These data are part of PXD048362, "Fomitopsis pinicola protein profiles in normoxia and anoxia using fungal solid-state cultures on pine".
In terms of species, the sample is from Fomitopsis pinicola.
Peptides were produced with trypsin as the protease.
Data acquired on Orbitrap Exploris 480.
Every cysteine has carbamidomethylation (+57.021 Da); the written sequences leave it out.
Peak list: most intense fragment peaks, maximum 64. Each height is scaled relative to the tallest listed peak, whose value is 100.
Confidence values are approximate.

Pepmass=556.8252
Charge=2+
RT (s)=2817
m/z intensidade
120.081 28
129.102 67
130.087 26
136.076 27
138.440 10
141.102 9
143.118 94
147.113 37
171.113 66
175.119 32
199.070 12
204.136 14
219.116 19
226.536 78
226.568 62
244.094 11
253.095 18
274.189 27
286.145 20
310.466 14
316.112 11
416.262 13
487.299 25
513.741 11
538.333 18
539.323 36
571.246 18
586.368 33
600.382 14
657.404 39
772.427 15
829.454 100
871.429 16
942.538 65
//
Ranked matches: {"AVLGDAGIIQR": 0.99}
Mods: none
Monoisotopic mass: 1111.6350 Da
Intensity explained: 43%
Observed mass: 1111.636 Da
Peak annotations:
| m/z | ion |
|---|---|
| 143.12 | a(2) |
| 171.11 | b(2) |
| 175.12 | y(1) |
| 244.09 | int GDA |
| 416.26 | y(3) |
| 586.37 | y(5) |
| 657.40 | y(6) |
| 772.43 | y(7) |
| 829.45 | y(8) |
| 942.54 | y(9) |